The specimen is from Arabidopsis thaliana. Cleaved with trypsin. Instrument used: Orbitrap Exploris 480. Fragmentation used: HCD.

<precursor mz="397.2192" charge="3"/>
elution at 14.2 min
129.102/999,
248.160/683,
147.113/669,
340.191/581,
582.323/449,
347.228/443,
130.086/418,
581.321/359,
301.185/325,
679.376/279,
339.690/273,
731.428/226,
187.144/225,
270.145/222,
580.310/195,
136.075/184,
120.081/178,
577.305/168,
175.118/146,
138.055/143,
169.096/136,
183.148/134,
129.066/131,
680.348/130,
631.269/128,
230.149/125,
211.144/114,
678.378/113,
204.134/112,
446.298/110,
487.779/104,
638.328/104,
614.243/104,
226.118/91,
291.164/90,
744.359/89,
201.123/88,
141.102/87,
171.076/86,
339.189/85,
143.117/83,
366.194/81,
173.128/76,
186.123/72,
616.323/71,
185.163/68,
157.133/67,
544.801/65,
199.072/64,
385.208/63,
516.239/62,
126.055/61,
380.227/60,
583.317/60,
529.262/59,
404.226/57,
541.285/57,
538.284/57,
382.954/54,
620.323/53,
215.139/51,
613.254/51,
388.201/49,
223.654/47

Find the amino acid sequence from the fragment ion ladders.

The precursor is at m/z 397.2192, its charge is 3+, and its neutral mass is 1188.636 Da.

The y ladder begins at 19.018 (water plus a proton) and is read from the C-terminus:
y1 147.113: +128.095 = K
y2 248.160: +101.047 = T
y3 347.228: +99.068 = V
y4 446.298: +99.070 = V
y? 731.428: +285.130 = perhaps E + R, or V + W (order unknown)
From the final y ion to the full peptide (MH+): 458.22 = an unassigned stretch

b series, read from the N-terminus, starting from a proton (1.007):
b? 516.239: +515.232 = an unassigned stretch
b? 631.269: +115.030 = D
b? 744.359: +113.090 = L/I

Across the two ladders, b 516.239 to the complement of y 731.428: 57.02 = G

Partial sequence: <458.22>GDLVVTK. Mass does not tell L from I, so L stands for either.

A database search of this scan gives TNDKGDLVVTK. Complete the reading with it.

458.22 = TNDK (calculated 458.213)
Whole peptide: calculated 1188.635 Da, measured 1188.636.

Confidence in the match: high, 99%
Labelled peaks:
| m/z | ion |
|---|---|
| 147.113 | y1 |
| 248.160 | y2 |
| 347.228 | y3 |
| 446.298 | y4 |
| 223.654 | y4^2+ |
| 731.428 | y7 |
| 487.779 | y9^2+ |
| 544.801 | y10^2+ |
| 516.239 | b5 |
| 631.269 | b6 |
| 744.359 | b7 |
| 129.102 | y1-18 |
| 130.086 | y1-17 |
| 230.149 | y2-18 |
| 215.139 | y4-17^2+ |
| 199.072 | b2-17 |
| 613.254 | b6-18 |
| 614.243 | b6-17 |
| 385.208 | internal GDLV |